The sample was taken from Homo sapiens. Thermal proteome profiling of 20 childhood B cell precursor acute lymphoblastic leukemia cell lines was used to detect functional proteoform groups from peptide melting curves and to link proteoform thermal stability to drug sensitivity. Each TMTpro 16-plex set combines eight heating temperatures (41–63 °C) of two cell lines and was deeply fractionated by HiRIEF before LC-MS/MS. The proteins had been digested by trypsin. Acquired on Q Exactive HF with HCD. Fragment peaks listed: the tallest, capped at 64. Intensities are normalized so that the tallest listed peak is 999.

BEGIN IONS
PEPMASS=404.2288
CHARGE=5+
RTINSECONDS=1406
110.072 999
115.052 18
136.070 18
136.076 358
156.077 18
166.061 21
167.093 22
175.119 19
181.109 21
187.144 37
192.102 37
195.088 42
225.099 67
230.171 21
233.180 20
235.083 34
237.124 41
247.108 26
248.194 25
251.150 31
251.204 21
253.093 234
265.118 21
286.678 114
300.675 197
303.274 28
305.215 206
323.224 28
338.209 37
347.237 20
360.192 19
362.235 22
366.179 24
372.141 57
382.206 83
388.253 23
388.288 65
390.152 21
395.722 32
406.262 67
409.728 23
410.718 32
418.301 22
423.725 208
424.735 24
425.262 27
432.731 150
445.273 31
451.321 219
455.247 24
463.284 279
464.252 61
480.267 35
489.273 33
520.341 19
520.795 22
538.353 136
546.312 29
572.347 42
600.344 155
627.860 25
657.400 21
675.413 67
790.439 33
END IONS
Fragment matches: 451.321 is y1, 538.353 is y2, 675.413 is y3, 338.209 is y3(2+), 790.439 is y4, 395.722 is y4(2+), 464.252 is y5(2+), 520.795 is y6(2+), 627.860 is y8(2+), 406.262 is b1, 463.284 is b2, 600.344 is b3, 300.675 is b3(2+), 382.206 is b4(2+), 432.731 is b5(2+), 489.273 is b6(2+), 520.341 is y2-H2O, 657.400 is y3-H2O, 455.247 is y5-H2O(2+), 445.273 is b2-H2O, 423.725 is b5-H2O(2+), 480.267 is b6-H2O(2+), 572.347 is a3, 167.093 is int. GH-CO, 195.088 is int. GH, 225.099 is int. HS, 237.124 is int. YT-CO, 247.108 is int. YT-H2O, 251.150 is int. IH, 253.093 is int. HD, 265.118 is int. YT, 366.179 is int. IHD, 390.152 is int. HDH, 110.072 is immonium H, 136.076 is immonium Y, 305.215 is cleaved tag
Call: (tmtpro)-TGHYTLIHDHSK(tmtpro) 0.99
Modifications: a TMTpro tag on the N-terminus and a TMTpro tag on K12
Elemental formula: C78[13C]14H143N21[15N]4O25
Calculated mass: 2016.1038 Da
Share of listed intensity explained: 83%
Cleavages seen: 11 of 11
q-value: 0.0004
Source protein: Prolyl 3-hydroxylase OGFOD1 (OGFOD1, Q8N543)
Residues: 444-455
Measured neutral mass: 2016.108 Da
Order not fixed by the main ion series: none